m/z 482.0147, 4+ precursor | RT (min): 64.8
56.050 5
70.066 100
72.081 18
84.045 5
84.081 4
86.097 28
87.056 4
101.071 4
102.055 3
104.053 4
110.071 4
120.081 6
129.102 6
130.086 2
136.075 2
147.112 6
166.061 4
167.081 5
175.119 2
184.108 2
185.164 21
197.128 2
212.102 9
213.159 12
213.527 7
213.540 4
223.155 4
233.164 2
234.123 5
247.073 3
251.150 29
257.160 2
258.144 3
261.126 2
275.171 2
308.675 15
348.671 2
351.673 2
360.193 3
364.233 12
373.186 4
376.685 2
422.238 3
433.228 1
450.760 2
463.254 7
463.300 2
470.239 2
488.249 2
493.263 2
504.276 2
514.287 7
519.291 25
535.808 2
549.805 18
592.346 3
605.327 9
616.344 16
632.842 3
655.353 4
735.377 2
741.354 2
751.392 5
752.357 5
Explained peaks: y1 +K at 147.112 | y2 +Q at 275.171 | y3 +F at 422.238 | y4 +P at 519.291 | y5 +P at 616.344 | y5++ at 308.675 | y13+++ at 488.249 | b2 +LH at 251.150 | b3 +I at 364.233 | b4 +V at 463.300 | b5 +E at 592.346 | b9++ at 514.287 | b10++ +A at 549.805 | b12++ +PN at 655.353 | y1-H2O at 129.102 | y1-NH3 at 130.086 | y2-H2O at 257.160 | y2-NH3 at 258.144 | a2 at 223.155 | internal-PN-CO at 184.108 | internal-IV-CO at 185.164 | internal-PN at 212.102 | internal-IV at 213.159 | internal-PFQ at 373.186 | internal-PPFQ at 470.239 | imm. P at 70.066 | imm. V at 72.081 | imm. E-H2O at 84.045 | imm. K-NH3 at 84.081 | imm. L/I at 86.097 | imm. N at 87.056 | imm. Q at 101.071 | imm. E at 102.055 | imm. H at 110.071 | imm. F at 120.081
ID: LHIVEIGHQAPNPPFQK
Reliability: secure
PTMs: none
Theoretical neutral mass: 1924.0319 Da
Explained intensity: 80%
Bonds covered: 11 of 16
Protein match: Clathrin heavy chain (CNAG_04904, J9VV68)
Residues: 240-256
Taxon: Cryptococcus neoformans

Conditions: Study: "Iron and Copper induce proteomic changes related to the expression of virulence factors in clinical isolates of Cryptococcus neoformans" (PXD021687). Species of origin: Cryptococcus neoformans VNI. Conditions of this sample: strain: clinical isolate 2807 (VNI); material: cytoplasmic protein extract of yeast cells; medium: minimal medium. The peptides result from digestion with trypsin. Instrument: Q Exactive HF.